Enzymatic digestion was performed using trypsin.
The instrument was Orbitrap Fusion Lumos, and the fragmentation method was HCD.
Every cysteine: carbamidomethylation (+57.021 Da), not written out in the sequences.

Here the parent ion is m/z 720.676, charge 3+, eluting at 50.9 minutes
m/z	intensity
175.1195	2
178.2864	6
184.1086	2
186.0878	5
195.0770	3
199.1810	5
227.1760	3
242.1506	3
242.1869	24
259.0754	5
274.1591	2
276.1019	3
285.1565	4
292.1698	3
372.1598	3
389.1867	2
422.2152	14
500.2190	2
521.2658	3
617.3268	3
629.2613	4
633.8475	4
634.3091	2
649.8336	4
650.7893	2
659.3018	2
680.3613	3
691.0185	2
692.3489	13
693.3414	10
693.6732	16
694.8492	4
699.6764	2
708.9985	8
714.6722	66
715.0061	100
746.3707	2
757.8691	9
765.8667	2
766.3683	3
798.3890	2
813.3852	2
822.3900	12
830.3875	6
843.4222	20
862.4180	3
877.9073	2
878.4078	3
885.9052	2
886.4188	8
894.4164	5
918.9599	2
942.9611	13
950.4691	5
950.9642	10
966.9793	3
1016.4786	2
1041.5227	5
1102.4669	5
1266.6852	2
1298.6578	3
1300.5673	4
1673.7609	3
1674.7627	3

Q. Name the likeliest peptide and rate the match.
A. QM[Oxidation]LQEMGREPTPEELAER
Estimated confidence: 0.99

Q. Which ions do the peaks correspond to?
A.
175.1195  y(1)
242.1506  int LQ
259.0754  b(2)-17
276.1019  b(2)
372.1598  b(3)-17
389.1867  b(3)
422.2152  y(7)^2
500.2190  b(4)-17
521.2658  y(9)^2
617.3268  y(5)
629.2613  b(5)-17
650.7893  b(11)-17^2
659.3018  b(11)^2
692.3489  y(12)^2
714.6722  precursor-18^3
715.0061  precursor-17^3
746.3707  y(6)
757.8691  y(13)^2
813.3852  y(14)-18^2
822.3900  y(14)^2
843.4222  y(7)
877.9073  y(15)-17^2
878.4078  y(15)-17^2 iso1
886.4188  y(15)^2
942.9611  y(16)^2
1016.4786  y(17)^2
1041.5227  y(9)
1102.4669  b(9)-17
1300.5673  b(11)-17

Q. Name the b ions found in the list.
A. b2, b3 and b11.

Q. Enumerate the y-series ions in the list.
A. y1, y5, y6, y7, y9, y12, y13, y14, y15, y16 and y17.

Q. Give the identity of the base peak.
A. The peak at m/z 715.0061 is the ion precursor-17^3, which here means the whole peptide after loss of ammonia.

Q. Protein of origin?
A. RNA polymerase sigma factor RpoD (rpoD, P00579), residues 469 to 486.